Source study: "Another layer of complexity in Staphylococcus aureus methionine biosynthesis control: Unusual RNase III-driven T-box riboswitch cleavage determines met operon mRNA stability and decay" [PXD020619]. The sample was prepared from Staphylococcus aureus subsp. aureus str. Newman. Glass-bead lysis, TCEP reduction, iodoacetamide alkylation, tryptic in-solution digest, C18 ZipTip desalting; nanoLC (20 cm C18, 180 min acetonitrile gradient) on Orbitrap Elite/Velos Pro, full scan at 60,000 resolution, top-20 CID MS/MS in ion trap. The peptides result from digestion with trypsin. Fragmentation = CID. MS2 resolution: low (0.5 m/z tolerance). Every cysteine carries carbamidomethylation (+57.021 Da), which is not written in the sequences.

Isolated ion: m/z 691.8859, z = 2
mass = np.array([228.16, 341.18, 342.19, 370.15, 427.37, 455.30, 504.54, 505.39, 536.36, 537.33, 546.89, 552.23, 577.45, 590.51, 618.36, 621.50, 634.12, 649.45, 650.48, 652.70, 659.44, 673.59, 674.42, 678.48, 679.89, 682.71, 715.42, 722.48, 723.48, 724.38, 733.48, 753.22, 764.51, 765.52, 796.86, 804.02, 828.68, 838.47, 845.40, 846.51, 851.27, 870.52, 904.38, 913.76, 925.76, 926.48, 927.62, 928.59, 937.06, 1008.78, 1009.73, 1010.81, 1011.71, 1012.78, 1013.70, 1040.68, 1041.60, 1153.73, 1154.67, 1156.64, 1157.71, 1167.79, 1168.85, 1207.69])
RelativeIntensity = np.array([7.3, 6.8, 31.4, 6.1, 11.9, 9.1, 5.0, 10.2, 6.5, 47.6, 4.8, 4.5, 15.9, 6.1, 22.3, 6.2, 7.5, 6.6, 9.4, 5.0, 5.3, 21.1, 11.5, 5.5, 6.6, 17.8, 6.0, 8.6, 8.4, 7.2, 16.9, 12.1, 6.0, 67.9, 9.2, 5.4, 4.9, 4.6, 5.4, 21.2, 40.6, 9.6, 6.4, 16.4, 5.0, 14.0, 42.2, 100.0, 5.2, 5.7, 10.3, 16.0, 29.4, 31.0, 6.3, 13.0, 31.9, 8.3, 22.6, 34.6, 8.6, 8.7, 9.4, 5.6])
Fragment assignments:
* 537.33 = y5
* 650.48 = y6
* 765.52 = y7
* 928.59 = y8
* 1041.60 = y9
* 1156.64 = y10
* 342.19 = b3
* 455.30 = b4
* 618.36 = b5
* 733.48 = b6
* 846.51 = b7
* 715.42 = b6-H2O
* 427.37 = a4
* 590.51 = a5
Sequences that fit:
* LLDLYDIPDVAK[Label:13C(6)15N(2)] - 0.99
Elemental formula: C58[13C]6H103N11[15N]2O20
Error: -0.9 ppm
Share of listed intensity explained: 43%
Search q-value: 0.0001
Species: Staphylococcus aureus
Residues whose order the peaks leave open: P8-K12